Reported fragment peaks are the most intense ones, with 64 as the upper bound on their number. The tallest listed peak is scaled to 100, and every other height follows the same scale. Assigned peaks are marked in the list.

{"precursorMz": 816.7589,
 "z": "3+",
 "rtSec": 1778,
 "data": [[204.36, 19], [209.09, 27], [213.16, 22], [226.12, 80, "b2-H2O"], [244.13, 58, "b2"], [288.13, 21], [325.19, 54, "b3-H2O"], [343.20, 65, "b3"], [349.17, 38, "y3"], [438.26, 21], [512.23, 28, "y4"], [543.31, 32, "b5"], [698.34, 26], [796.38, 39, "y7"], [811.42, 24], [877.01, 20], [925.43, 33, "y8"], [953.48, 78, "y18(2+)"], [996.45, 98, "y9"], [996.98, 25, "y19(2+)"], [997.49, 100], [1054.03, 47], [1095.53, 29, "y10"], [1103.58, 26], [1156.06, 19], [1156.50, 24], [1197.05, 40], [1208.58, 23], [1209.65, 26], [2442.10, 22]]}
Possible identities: {"DKVLSPVDSGNKLVAEGNLYSDK": "90%"}
Theoretical neutral mass: 2447.2544 Da | Explained intensity: 57% | Bonds covered: 10 of 22 | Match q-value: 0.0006 | Measured neutral mass: 2447.255 Da

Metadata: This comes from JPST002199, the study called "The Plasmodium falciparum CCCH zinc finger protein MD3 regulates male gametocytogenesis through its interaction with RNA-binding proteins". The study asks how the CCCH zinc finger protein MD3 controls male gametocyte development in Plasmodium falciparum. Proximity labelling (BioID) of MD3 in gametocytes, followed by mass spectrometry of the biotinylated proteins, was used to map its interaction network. Sample conditions: organism: Plasmodium falciparum. Digestion: trypsin. The fragments were produced by HCD.